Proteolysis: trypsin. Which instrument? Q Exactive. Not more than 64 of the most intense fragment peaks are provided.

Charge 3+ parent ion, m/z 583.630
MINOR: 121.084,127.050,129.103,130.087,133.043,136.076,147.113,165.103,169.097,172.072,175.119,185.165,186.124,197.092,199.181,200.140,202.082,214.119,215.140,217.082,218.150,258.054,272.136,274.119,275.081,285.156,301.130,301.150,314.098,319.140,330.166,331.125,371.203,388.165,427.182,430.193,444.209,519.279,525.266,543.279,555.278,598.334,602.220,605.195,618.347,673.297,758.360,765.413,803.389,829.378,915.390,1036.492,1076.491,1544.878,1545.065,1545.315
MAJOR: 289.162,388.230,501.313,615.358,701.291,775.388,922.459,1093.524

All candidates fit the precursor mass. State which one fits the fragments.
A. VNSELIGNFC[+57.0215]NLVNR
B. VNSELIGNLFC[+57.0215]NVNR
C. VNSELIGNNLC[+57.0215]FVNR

The peptide is VNSELIGNFC[+57.0215]NLVNR (A).

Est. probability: 99%
Identified fragments: 615.358 -> y5, 775.388 -> y6, 388.230 -> y3, 1093.524 -> y9, 501.313 -> y4, 922.459 -> y7, 289.162 -> y2, 444.209 -> int(NSEL), 175.119 -> y1, 272.136 -> y2-NH3, 1076.491 -> y9-NH3, 330.166 -> int(SEL), 598.334 -> y5-NH3, 331.125 -> int(NSE), 214.119 -> b2, 217.082 -> int(SE), 758.360 -> y6-NH3, 202.082 -> int(NS), 172.072 -> int(GN), 543.279 -> b5, 319.140 -> int(GNF), 133.043 -> immonium C(cam), 197.092 -> b2-NH3, 275.081 -> int(C[+57.0215]N), 301.150 -> b3, 388.165 -> int(C[+57.0215]NL), 525.266 -> b5-H2O, 430.193 -> b4, 1036.492 -> y8, 285.156 -> int(IGN), 186.124 -> a2, 371.203 -> y3-NH3
Another precursor seems to contribute: HYADDVVDAFVETAAK (3+), giving 147.113 -> y1, 218.150 -> y2, 301.130 -> b2, 519.279 -> y5, 602.220 -> b5, 618.347 -> y6, 701.291 -> b6, 765.413 -> y7, 915.390 -> b8